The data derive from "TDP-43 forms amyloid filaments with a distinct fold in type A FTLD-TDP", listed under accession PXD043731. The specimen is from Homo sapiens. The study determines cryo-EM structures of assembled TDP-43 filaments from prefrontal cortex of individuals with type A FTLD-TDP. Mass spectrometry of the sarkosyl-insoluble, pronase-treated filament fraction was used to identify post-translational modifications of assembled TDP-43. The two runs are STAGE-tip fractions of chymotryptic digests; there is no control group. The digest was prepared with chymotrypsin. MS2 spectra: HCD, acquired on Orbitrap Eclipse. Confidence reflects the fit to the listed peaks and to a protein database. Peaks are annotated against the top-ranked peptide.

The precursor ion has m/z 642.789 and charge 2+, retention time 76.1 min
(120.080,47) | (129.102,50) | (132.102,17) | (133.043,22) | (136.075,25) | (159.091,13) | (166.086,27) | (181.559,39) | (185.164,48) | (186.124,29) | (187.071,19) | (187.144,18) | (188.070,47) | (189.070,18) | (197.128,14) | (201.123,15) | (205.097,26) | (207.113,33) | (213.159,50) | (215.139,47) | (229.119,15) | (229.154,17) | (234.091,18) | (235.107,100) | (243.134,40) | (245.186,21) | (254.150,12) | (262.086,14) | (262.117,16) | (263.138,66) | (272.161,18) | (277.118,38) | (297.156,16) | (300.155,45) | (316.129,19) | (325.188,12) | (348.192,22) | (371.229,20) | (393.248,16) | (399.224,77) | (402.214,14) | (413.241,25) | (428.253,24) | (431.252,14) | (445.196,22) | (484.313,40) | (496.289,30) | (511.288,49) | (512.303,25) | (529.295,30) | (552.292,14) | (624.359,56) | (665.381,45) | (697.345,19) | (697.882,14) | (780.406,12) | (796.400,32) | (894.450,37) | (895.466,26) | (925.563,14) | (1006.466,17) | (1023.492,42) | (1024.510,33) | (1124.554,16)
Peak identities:
166.086  y1
552.292  y4
665.381  y5
780.406  y6
894.450  y7
1023.492  y8
262.086  b2
445.196  b7++
1006.466  y8-NH3
133.043  a1
234.091  a2
120.080  immonium F
Proposed peptide: C[+57.0215]TENDIRVMF, high, 99%
Mods: carbamidomethylation on C1
Formula: C53H85N15O18S2
Intensity explained: 17%
Protein's organism: Homo sapiens
Precursor neutral mass: 1283.563 Da